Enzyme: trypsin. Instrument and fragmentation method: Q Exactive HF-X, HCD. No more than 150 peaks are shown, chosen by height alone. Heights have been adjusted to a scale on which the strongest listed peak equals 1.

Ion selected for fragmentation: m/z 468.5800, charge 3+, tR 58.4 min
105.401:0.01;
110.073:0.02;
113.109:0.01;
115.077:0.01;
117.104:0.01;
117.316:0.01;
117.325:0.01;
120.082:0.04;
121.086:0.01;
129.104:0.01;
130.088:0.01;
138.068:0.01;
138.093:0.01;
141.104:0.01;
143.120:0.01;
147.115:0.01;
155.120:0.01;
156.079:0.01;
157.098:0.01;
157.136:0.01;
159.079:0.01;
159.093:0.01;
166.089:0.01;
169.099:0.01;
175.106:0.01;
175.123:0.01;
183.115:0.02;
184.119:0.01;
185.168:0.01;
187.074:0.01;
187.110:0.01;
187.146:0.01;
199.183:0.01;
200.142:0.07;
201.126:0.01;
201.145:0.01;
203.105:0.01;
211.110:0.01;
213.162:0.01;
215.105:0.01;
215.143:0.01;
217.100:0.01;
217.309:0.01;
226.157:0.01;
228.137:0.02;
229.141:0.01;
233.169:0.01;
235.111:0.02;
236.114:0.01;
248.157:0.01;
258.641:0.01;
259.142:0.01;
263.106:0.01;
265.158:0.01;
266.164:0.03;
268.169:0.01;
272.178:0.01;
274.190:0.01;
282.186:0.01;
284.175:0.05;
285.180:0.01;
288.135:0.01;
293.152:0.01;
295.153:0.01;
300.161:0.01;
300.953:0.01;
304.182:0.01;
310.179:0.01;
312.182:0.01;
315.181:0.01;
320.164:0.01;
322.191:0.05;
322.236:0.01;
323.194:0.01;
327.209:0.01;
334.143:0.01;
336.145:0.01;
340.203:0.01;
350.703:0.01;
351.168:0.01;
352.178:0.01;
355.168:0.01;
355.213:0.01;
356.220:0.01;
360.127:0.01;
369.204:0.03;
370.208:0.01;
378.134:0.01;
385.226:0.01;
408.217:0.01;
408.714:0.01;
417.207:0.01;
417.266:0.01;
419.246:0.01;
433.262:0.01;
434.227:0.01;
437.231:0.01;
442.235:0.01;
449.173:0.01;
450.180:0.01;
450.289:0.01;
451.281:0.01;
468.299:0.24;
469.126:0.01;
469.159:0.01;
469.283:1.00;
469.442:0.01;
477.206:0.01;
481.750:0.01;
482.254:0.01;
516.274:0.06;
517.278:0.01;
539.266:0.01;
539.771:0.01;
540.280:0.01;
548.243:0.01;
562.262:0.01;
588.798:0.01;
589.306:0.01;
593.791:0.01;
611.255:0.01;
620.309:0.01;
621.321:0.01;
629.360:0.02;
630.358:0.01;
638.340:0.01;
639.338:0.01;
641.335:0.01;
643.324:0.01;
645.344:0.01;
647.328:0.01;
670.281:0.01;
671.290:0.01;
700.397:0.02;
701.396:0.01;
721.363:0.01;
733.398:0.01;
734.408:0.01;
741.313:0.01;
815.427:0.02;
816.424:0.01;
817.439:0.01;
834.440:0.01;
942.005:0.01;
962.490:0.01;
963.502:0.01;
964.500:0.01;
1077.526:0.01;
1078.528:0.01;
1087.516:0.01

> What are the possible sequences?
NLVDFDALFGHR [secure, 99%]

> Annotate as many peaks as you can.
imm(H) (110.073), imm(F) (120.082), imm(F) 13C (121.086), DA-CO internal (159.079), y1 (175.123), LV-CO internal (185.168), DA internal (187.074), VD-CO internal (187.110), a2 (200.142), a2 13C (201.145), b2-NH3 (211.110), LV internal (213.162), VD internal (215.105), b2 (228.137), b2 13C (229.141), DF-CO internal (235.111), DF-CO internal 13C (236.114), y4++ (258.641), y4++ 13C (259.142), DF internal (263.106), y2-NH3 (295.153), DAL internal (300.161), b3-NH3 (310.179), y2 (312.182), y5++ (315.181), b3 (327.209), FDA internal (334.143), y6++ (350.703), y3-NH3 (352.178), y3 (369.204), y3 13C (370.208), DFD internal (378.134), y7++ (408.217), b4 (442.235), DFDA internal (449.173), DFDA internal 13C (450.180), VDFD internal (477.206), y8++ (481.750), y8++ 13C (482.254), y4 (516.274), y4 13C (517.278), y9++ (539.266), y9++ 13C (539.771), y10++ (588.798), y5 (629.360), y5 13C (630.358), y11++ (645.344), y6 (700.397), y6 13C (701.396), y7 (815.427), y7 13C (816.424), y8 (962.490), y8 13C (963.502), y8 13C2 (964.500), y9 (1077.526), y9 13C (1078.528)

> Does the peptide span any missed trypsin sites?
None were missed.

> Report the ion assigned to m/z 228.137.
The peak at m/z 228.137 is the ion b2, which here means the first 2 residues (NL), charge 1+.

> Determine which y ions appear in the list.
y1, y2, y3, y4, y5, y6, y7, y8, y9, y10 and y11.